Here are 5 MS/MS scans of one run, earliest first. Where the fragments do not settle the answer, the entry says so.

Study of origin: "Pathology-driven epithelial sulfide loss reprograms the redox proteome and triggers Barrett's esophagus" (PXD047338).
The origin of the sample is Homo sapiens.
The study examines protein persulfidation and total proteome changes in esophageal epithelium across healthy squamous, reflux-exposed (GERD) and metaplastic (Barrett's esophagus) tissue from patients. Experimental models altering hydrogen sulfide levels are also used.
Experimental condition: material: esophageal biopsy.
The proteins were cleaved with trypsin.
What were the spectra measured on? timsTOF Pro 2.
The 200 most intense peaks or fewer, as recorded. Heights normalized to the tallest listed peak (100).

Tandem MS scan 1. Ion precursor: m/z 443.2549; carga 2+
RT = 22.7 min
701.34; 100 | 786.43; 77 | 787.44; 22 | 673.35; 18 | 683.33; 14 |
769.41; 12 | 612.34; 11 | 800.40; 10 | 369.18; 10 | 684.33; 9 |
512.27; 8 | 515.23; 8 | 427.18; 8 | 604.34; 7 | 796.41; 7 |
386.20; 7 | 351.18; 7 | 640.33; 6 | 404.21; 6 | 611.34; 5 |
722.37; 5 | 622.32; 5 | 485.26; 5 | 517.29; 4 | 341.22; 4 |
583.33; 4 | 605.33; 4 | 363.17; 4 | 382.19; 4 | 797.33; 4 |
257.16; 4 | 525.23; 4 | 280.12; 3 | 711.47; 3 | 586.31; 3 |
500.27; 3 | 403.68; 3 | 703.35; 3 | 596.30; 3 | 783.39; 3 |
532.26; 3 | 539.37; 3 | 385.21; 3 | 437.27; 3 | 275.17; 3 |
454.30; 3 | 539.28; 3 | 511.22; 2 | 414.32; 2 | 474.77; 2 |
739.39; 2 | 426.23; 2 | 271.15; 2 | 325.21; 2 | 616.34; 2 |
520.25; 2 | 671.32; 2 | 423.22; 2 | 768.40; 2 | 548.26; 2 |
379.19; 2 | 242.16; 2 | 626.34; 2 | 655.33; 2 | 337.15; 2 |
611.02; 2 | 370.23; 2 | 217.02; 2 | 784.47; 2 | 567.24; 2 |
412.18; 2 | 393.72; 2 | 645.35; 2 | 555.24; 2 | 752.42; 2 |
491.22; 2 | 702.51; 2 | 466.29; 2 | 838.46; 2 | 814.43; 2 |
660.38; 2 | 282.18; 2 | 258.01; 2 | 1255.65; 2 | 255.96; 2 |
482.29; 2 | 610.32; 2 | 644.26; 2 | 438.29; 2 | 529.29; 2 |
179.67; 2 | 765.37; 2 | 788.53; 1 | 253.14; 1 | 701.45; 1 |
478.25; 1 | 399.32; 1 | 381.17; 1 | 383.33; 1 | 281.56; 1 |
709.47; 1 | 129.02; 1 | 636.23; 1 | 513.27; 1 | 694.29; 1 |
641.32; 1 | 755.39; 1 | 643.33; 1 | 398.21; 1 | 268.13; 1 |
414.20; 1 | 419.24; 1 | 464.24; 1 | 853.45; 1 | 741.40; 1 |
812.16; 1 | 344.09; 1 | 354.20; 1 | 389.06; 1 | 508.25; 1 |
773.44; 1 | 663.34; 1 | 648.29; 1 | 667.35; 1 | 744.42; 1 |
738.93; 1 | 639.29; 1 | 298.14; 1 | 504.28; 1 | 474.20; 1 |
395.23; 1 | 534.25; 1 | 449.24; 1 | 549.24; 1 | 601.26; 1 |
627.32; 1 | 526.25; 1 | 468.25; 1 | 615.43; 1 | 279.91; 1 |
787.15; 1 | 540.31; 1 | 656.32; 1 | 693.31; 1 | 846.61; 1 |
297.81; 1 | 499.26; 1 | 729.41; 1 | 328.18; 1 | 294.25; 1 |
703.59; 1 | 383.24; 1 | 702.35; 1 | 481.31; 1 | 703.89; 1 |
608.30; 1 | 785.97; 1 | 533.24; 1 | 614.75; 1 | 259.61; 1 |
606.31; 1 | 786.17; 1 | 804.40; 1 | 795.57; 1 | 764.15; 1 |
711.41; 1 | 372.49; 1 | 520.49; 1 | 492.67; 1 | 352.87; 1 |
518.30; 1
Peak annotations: 275.17: y2 +QK | 404.21: y3 +E | 517.29: y4 +I | 604.34: y5 +S | 673.35: y6 +S[-18.0106] | 786.43: y7 +I | 393.72: y7(2+) | 282.18: b3 +VIS[-18.0106] | 482.29: b5 +SI | 611.34: b6 +E | 739.39: b7 +Q | 386.20: y3-H2O | 500.27: y4-NH3 | 586.31: y5-H2O | 655.33: y6-H2O | 656.32: y6-NH3 | 769.41: y7-NH3 | 385.21: y7-NH3(2+) | 722.37: b7-NH3 | 454.30: a5 | 518.30: y4 iso1 | 787.44: y7 iso1
Suggested sequence: VIS[-18.0106]SIEQK
Conf.: low
Next best: VLS[-18.0106]SIEQK - low; VISS[-18.0106]IEQK - very low

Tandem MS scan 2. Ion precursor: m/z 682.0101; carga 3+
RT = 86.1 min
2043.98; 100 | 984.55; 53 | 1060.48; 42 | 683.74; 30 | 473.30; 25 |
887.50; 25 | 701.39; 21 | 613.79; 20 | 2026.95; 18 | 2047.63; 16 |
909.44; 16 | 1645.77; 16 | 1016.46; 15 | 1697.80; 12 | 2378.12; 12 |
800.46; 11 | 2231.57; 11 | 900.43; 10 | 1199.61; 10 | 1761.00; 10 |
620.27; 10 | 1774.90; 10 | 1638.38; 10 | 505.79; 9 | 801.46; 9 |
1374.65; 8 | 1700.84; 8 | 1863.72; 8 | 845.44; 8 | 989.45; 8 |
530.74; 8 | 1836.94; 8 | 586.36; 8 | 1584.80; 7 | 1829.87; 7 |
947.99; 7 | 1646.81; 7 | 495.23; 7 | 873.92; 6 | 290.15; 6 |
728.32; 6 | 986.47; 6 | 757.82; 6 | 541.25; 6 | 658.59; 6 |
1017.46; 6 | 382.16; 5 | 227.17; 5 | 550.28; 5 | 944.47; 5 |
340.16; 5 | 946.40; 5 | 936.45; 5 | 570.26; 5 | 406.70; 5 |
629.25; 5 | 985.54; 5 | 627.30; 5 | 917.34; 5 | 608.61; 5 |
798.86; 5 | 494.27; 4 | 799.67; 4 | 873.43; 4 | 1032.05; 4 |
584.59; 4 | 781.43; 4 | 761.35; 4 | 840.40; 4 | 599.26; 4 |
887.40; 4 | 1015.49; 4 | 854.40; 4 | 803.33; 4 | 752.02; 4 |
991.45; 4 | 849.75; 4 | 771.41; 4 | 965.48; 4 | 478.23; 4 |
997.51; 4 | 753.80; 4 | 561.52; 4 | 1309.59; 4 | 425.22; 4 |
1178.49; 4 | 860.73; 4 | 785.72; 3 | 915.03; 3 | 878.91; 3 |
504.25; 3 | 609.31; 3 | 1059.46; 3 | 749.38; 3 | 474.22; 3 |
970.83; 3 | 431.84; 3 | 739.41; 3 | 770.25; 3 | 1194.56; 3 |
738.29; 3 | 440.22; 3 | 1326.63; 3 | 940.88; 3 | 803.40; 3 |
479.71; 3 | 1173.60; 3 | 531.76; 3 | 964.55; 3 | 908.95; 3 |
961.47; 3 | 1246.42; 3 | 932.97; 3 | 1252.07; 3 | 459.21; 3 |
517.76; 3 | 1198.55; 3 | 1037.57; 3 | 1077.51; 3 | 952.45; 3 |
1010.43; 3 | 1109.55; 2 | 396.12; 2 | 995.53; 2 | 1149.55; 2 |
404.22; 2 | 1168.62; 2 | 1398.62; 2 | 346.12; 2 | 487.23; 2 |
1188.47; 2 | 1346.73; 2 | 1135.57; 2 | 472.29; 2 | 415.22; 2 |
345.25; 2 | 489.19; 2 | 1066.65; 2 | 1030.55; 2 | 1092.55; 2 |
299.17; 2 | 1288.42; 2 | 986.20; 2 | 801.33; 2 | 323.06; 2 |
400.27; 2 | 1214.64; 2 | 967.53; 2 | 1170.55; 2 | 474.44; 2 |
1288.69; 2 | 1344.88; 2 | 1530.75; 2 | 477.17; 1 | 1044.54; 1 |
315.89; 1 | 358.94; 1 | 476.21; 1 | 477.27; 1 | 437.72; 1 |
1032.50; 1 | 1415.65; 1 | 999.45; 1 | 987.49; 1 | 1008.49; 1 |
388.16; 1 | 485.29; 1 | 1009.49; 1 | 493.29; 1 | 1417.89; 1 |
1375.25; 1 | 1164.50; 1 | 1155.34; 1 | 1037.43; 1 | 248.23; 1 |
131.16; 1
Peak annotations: 586.36: y5 | 701.39: y6 +D | 800.46: y7 +V | 887.50: y8 +S | 984.55: y9 +P | 1194.56: y11 +D[+23.9581]A | 1645.77: y15 | 873.92: y16(2+) +T | 909.44: y17(2+) +A | 227.17: b2 +IL | 989.45: b9 | 1060.48: b10 +A | 967.53: y9-NH3 | 1037.57: y10-H2O | 900.43: y17-H2O(2+) | 1326.63: b13-NH3 | 299.17: int. IAN | 415.22: int. SVDI | 801.46: y7 iso1 | 985.54: y9 iso1
Suggested sequence: ILATPPQEDAPSVDIANIR with an aluminium ion in place of three protons (+23.958 Da) (unlocalised)
Conf.: fairly high
Next best: none found
From protein: Transketolase (TKT, P29401) | Protein positions: 284-302

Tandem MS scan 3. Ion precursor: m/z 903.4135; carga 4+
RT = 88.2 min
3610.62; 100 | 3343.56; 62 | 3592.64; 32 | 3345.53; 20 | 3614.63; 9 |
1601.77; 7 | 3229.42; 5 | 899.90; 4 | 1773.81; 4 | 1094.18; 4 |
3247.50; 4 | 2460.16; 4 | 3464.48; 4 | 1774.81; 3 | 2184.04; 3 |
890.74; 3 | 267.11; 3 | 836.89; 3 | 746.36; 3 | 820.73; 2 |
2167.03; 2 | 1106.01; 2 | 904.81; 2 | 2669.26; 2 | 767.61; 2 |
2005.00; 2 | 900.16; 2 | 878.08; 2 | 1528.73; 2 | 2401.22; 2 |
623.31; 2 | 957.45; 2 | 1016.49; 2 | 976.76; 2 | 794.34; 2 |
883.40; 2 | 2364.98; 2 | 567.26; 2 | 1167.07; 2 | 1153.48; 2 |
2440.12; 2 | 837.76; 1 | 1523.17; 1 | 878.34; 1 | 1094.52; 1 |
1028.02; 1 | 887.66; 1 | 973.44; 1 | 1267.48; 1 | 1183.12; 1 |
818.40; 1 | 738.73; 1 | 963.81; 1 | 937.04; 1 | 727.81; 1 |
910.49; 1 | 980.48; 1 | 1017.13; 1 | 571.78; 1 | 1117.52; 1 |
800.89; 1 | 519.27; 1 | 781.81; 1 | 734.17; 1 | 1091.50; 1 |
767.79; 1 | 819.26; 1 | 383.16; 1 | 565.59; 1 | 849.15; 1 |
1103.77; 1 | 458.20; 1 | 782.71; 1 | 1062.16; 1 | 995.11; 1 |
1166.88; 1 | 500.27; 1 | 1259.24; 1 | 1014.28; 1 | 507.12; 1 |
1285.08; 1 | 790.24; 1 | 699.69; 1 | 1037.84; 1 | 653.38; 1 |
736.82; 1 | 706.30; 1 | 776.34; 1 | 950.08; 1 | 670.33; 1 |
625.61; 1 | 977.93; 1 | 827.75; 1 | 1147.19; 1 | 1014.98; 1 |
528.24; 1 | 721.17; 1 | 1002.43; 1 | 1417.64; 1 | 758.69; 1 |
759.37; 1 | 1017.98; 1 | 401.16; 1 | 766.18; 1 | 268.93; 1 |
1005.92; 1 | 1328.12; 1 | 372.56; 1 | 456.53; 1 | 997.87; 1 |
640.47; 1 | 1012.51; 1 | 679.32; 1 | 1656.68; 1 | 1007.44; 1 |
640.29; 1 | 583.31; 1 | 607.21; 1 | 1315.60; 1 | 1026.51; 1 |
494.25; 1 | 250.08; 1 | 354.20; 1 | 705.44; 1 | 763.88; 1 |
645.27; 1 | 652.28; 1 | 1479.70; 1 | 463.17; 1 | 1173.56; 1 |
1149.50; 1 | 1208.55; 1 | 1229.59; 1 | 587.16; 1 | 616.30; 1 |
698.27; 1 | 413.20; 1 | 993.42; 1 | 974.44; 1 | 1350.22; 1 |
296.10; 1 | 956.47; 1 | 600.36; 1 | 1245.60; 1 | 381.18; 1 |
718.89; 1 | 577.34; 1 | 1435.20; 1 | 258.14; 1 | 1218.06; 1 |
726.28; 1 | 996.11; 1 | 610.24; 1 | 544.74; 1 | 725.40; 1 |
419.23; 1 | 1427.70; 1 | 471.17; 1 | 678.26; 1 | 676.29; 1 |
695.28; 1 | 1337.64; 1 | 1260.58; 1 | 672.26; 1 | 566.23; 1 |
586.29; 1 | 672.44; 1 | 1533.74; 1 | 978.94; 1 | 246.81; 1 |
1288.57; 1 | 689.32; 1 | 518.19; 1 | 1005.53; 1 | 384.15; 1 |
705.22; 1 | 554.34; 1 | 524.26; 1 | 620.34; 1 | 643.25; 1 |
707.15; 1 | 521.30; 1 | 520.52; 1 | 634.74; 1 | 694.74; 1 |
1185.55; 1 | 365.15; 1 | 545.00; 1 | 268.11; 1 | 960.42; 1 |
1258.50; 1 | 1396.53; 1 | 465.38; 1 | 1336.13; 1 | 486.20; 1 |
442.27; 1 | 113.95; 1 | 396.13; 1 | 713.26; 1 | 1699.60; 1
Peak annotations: 746.36: y7 | 623.31: y11(2+) | 800.89: y14(2+) +PEE | 1017.98: y17(2+) +YRD | 1091.50: y18(2+) +F | 1229.59: y20(2+) +LY | 890.74: y22(3+) +PD | 1523.17: y25(2+) +EVM[+15.9949] | 3247.50: y26 +W[+15.9949] | 836.89: y27(4+) +P | 267.11: b2 +EH | 566.23: b4 +PW[+15.9949] | 695.28: b5 +E | 794.34: b6 +V | 1153.48: b9 +M[+15.9949]PD | 1005.92: b15(2+) | 3464.48: b28 | 258.14: y2-H2O | 679.32: y12-NH3(2+) | 2440.12: y20-H2O | 3229.42: y26-H2O | 776.34: b6-H2O | 706.30: b11-H2O(2+) | 3610.62: prec | 268.11: b2 iso1
Suggested sequence: EHPW[+15.9949]EVM[+15.9949]PDLYFYRDPEEIEKEEQAAAEK
Conf.: very low
Next best: EHP[+15.9949]WEVM[+15.9949]PDLYFYRDPEEIEKEEQAAAEK - very low
Positional isomers that this scan does not fully resolve.

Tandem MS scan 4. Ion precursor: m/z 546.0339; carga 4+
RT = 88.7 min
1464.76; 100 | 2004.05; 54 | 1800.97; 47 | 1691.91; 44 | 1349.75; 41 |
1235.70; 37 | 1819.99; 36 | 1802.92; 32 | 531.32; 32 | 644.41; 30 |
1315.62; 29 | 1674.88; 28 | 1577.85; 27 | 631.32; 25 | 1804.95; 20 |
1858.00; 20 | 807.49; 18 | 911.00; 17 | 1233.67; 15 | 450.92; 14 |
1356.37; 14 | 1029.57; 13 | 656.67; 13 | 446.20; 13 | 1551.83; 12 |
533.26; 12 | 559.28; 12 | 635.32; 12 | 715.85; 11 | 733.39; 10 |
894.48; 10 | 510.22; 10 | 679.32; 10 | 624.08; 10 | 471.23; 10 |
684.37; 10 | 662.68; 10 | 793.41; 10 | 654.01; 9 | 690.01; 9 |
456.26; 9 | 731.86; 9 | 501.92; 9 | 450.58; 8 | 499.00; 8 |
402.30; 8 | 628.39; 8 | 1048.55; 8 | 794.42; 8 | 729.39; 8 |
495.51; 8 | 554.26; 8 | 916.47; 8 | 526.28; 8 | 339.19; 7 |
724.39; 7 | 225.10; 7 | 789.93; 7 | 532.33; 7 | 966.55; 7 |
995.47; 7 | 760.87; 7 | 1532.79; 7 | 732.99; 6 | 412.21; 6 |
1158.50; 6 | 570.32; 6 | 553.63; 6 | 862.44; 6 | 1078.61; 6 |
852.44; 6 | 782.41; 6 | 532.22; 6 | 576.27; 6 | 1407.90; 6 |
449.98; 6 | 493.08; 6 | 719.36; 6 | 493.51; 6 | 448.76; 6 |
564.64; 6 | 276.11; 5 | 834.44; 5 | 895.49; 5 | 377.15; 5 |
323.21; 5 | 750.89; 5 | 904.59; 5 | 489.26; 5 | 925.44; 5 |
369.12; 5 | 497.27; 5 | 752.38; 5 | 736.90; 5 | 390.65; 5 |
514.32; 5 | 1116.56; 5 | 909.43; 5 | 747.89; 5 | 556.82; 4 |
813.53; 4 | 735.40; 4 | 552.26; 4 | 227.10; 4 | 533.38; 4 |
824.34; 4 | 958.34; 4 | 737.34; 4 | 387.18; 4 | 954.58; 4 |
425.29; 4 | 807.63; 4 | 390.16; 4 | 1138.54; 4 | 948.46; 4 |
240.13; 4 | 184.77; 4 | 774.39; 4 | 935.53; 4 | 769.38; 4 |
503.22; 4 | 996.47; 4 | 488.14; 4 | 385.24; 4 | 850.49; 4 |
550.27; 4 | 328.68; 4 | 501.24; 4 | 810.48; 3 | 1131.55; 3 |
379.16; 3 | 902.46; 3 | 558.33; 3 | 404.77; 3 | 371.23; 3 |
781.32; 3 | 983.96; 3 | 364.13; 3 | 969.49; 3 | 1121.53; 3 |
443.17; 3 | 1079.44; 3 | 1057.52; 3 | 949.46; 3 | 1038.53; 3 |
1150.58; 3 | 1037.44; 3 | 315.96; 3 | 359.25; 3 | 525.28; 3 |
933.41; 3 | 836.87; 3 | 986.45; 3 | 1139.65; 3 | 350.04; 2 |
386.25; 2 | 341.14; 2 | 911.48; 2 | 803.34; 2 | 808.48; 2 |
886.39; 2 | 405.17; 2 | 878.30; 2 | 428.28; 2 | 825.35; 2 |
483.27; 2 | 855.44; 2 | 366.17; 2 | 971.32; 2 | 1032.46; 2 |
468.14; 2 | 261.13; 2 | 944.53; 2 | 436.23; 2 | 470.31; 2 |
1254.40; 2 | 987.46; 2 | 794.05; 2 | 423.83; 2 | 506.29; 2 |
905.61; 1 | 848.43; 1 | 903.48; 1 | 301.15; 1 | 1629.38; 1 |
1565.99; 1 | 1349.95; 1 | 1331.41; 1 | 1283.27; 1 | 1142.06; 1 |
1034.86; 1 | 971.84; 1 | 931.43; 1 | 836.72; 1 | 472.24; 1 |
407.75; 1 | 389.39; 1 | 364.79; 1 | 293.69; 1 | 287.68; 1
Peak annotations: 531.32: y4 | 644.41: y5 +L | 894.48: y7 +SY | 483.27: y8(2+) +A | 1078.61: y9 +L | 1349.75: y11 +DR | 450.58: y11(3+) | 1464.76: y12 +N[+0.9840] | 1577.85: y13 +L | 1691.91: y14 +N | 564.64: y14(3+) | 1819.99: y15 +Q | 690.01: y17(3+) +TM[+15.9949] | 552.26: b9(2+) | 769.38: b13(2+) | 724.39: y12-NH3(2+) | 1674.88: y14-NH3 | 1802.92: y15-NH3 | 2004.05: y17-CH4SO | 635.32: b11-H2O(2+) | 679.32: b12-NH3(2+) | 760.87: b13-NH3(2+) | 371.23: int. LEK | 377.15: int. TM[+15.9949]Q | 456.26: int. DRLA | 503.22: int. M[+15.9949]QNL | 532.33: y4 iso1 | 895.49: y7 iso1
Suggested sequence: ITM[+15.9949]QNLN[+0.9840]DRLASYLEKVR
Conf.: fairly high
Next best: none found
Modifications: oxidation on M3 and deamidation on N7 | Calculated monoisotopic mass: 2180.1260 Da | Explained intensity: 36% | Bond coverage: 11 of 17 | From protein: Keratin, type I cytoskeletal 13 (KRT13, P13646) | Protein positions: 106-123

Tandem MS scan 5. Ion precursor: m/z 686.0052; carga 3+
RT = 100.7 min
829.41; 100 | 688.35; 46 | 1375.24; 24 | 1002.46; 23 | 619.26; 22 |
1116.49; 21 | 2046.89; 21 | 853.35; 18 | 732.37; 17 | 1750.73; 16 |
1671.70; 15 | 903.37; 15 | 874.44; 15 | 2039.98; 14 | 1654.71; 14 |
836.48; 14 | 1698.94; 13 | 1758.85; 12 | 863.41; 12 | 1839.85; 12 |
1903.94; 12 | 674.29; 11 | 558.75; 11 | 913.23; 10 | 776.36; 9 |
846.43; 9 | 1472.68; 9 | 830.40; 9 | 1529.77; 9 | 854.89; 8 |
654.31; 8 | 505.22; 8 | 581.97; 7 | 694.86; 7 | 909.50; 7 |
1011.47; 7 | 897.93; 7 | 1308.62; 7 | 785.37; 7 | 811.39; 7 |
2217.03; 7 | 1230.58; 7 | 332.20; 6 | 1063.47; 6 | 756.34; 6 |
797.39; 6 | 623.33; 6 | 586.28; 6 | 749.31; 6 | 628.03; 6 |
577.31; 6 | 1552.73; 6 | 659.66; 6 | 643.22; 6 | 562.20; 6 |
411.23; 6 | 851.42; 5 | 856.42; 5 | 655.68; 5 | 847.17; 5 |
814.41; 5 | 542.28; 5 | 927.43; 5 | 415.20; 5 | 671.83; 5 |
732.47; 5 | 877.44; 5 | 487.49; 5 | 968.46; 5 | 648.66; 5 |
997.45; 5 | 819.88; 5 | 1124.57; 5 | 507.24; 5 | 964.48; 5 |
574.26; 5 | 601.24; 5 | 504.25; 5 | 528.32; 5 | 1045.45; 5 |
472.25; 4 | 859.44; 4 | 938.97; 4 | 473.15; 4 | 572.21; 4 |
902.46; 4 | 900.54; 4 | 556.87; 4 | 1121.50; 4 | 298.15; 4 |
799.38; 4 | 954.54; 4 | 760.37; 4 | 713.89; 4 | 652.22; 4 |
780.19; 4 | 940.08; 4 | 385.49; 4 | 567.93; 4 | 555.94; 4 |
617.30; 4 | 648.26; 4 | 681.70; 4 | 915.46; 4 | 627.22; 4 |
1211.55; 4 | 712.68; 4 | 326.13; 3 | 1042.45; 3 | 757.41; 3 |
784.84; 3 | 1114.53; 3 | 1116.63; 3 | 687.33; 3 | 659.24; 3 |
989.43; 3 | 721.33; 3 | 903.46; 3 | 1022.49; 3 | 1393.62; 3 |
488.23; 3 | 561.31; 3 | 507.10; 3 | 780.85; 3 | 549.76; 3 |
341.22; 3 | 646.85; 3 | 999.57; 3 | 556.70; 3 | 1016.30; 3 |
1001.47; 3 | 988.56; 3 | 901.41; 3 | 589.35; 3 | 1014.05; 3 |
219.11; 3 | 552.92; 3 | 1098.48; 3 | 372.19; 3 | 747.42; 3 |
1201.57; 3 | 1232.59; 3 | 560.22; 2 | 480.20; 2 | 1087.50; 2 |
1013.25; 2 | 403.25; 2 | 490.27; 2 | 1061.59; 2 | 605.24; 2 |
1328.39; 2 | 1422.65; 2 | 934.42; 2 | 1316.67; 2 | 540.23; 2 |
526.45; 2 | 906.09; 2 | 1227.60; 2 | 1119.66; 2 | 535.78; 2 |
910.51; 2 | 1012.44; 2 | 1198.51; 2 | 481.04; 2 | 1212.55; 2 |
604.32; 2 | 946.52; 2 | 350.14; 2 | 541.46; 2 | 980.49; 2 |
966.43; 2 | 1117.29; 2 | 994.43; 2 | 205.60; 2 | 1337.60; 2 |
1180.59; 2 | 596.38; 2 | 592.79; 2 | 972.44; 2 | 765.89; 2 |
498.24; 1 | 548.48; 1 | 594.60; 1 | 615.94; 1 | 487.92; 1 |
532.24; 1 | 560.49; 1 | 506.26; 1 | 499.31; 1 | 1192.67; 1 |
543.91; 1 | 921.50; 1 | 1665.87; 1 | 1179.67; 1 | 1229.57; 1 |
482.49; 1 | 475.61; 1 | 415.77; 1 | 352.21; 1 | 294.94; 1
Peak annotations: none made
Suggested sequence: no reliable match